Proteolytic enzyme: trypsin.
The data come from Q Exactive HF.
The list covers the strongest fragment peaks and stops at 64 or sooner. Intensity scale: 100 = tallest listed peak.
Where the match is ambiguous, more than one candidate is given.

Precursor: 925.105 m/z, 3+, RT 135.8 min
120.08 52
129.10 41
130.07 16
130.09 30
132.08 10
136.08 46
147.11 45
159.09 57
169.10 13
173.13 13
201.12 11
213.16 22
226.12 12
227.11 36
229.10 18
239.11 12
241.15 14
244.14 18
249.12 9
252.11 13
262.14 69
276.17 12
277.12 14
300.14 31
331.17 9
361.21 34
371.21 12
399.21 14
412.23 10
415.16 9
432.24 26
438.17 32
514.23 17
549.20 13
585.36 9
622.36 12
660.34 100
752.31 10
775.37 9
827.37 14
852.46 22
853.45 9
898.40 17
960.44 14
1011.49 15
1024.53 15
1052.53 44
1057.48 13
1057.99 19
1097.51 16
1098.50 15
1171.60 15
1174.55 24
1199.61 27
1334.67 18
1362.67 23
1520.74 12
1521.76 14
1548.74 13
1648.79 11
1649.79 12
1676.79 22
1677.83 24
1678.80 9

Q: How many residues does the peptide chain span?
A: 24 residues in total.

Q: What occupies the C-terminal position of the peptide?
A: Lysine (K).

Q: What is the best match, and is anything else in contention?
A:
* SRPAPITEAEFYWQHNADPMAVDK	very strong

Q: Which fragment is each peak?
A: [(147.11, "y1"), (262.14, "y2"), (361.21, "y3"), (432.24, "y4"), (660.34, "y6"), (775.37, "y7"), (960.44, "y9"), (1097.51, "y10"), (244.14, "b2"), (412.23, "b4"), (622.36, "b6"), (852.46, "b8"), (1052.53, "b10"), (1199.61, "b11"), (1362.67, "b12"), (1548.74, "b13"), (1676.79, "b14"), (1057.48, "b18 2+"), (129.10, "y1-H2O"), (130.09, "y1-NH3"), (227.11, "b2-NH3"), (1171.60, "a11"), (1334.67, "a12"), (169.10, "PA internal"), (229.10, "PM internal"), (252.11, "HN internal"), (300.14, "PMA internal"), (399.21, "PMAV internal"), (415.16, "ADPM internal"), (438.17, "HNAD internal"), (514.23, "PMAVD internal"), (120.08, "immonium F"), (136.08, "immonium Y"), (159.09, "immonium W"), (1057.99, "b18 2+ M+1")]
Likely co-fragmented peptide: FEANNVYLAAMYGETR (2+, m/z 924.93): y2 276.17, b2 277.12, y7 827.37, y8 898.40, y9 1011.49, y10 1174.55